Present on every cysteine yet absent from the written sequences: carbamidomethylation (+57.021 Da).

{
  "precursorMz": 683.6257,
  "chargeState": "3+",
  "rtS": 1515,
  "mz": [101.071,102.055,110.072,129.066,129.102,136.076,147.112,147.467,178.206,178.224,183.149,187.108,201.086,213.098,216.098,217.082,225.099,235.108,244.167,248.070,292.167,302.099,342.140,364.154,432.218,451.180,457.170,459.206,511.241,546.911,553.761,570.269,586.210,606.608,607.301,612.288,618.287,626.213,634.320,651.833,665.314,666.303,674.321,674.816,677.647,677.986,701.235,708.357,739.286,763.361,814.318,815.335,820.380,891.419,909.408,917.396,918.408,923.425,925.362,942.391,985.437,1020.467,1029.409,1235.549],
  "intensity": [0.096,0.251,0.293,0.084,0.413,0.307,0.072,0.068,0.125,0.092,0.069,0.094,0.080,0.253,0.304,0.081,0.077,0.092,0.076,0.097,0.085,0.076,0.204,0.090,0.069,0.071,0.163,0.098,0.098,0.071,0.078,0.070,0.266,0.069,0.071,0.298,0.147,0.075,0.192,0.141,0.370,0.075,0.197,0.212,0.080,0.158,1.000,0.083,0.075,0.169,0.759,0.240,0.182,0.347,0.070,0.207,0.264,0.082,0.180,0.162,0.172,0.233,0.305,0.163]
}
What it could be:
  YKQDVEGAESQLDEDEHG 98%
Modified residues: none
Formula: C84H125N23O37
Calculated monoisotopic mass: 2047.8607 Da
Explained intensity: 61%
Bonds covered: 14 of 17
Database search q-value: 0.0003
Neutral mass: 2047.855 Da
Residues the ladder does not order: Y1-K2, D4-V5, H17-G18
Marked peaks: y2 at 213.098; y3 at 342.140; y4 at 457.170; y5 at 586.210; y6 at 701.235; y7 at 814.318; y8 at 942.391; y9 at 1029.409; y15++ at 815.335; b2 at 292.167; b5 at 634.320; b6 at 763.361; b7 at 820.380; b8 at 891.419; b9 at 1020.467; b11 at 1235.549; b11++ at 618.287; b12++ at 674.816; y8-NH3 at 925.362; b12-NH3++ at 666.303; internal GA at 129.066; internal AE at 201.086; internal SQ at 216.098; internal ES at 217.082; immonium Q at 101.071; immonium E at 102.055; immonium H at 110.072; immonium Y at 136.076

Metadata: The fragmentation method was HCD, and the measurements were made on Orbitrap Fusion ETD. These are synthetic peptides, not a digest.